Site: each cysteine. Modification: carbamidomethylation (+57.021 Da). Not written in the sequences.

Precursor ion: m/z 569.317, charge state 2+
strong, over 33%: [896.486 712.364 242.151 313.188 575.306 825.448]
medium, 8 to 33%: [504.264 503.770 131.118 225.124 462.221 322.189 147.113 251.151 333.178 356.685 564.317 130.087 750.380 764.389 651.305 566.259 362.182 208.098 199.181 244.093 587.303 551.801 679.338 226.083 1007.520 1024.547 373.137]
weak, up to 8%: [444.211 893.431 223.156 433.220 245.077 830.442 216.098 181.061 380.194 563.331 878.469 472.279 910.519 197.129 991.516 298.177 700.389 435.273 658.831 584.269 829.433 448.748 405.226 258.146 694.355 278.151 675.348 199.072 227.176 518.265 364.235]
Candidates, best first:
1. LQAIHLEGEK | very high
Intensity explained: 71%
Backbone bonds with an ion: 8 of 9
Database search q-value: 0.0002
Protein match: Myomesin 2 (Myom2, Q14BI5)
Location: 486-495
Taxon: Mus musculus
Precursor neutral mass: 1136.619 Da
Fragment assignments: 130.087 = y1-NH3; 147.113 = y1; 223.156 = int. IH-CO; 225.124 = b2-NH3; 242.151 = b2; 251.151 = int. IH; 258.146 = y2-H2O; 313.188 = b3; 322.189 = int. AIH; 333.178 = y3; 356.685 = y6²⁺; 362.182 = int. HLE-H2O; 364.235 = int. IHL; 380.194 = int. HLE; 435.273 = int. AIHL; 444.211 = y4-H2O; 448.748 = y8²⁺; 462.221 = y4; 503.770 = y9-H2O²⁺; 504.264 = y9-NH3²⁺; 563.331 = b5; 575.306 = y5; 694.355 = y6-H2O; 712.364 = y6; 825.448 = y7; 878.469 = y8-H2O; 896.486 = y8; 991.516 = b9; 1007.520 = y9-NH3; 1024.547 = y9
Another precursor seems to contribute: NEEIDEM(+15.99)IK/2 at m/z 568.76, with 244.093 = b2; 373.137 = b3; 651.305 = y5; 764.389 = y6; 893.431 = y7

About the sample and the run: This one is from Mus musculus. The study examines homozygous knock-in mice carrying the myofibrillar myopathy-associated filamin C p.W2711X truncation to uncover mechanisms of sarcomeric lesion formation. Type I and type II fibers were laser-microdissected from soleus muscle of homozygous and wild-type mice and compared by label-free spectral-counting proteomics. Sample details: material: soleus muscle fiber sarcoplasm, laser-microdissected; extract: tryptic digest. Digestion of the proteins employed trypsin. These spectra were measured on Q Exactive.